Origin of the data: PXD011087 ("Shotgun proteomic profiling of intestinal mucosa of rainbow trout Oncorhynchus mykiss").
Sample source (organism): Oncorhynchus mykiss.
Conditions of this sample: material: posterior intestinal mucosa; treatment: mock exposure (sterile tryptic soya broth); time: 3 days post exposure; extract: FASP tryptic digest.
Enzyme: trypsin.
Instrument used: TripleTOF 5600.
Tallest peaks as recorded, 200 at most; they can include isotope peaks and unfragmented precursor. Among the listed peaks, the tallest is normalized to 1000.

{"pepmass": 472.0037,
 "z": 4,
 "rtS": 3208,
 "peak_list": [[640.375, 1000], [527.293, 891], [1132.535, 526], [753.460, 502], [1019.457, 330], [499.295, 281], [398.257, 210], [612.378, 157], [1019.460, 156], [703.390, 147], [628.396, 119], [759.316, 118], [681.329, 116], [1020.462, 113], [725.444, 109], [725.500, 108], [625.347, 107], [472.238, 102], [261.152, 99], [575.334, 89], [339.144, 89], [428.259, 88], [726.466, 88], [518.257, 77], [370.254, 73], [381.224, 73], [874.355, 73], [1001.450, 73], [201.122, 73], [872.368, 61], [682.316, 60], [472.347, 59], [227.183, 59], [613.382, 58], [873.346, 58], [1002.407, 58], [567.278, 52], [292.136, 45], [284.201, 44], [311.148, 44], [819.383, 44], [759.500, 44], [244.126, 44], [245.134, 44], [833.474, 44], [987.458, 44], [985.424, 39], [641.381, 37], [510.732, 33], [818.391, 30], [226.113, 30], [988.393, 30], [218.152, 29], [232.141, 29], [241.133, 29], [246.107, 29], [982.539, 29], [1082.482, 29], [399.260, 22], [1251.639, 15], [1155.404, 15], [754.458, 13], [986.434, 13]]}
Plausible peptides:
1. RGIAELLIGGSHYQENK (0.99)
Chemical formula: C82H133N25O26
Theoretical neutral mass: 1883.9854 Da
Matched intensity: 63%
Cleavages seen: 9 of 16
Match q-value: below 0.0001
Measured neutral mass: 1883.986 Da
Ions assigned: [(640.375, "b6"), (527.293, "b5"), (1132.535, "y10"), (753.460, "b7"), (1019.457, "y9"), (499.295, "a5"), (398.257, "b4"), (681.329, "y5"), (1020.462, "y9 M+1"), (261.152, "y2"), (518.257, "y4"), (370.254, "a4"), (381.224, "b4-NH3"), (1001.450, "y9-H2O"), (1002.407, "y9-NH3"), (244.126, "y2-NH3"), (641.381, "b6 M+1"), (818.391, "y6"), (399.260, "b4 M+1"), (754.458, "b7 M+1")]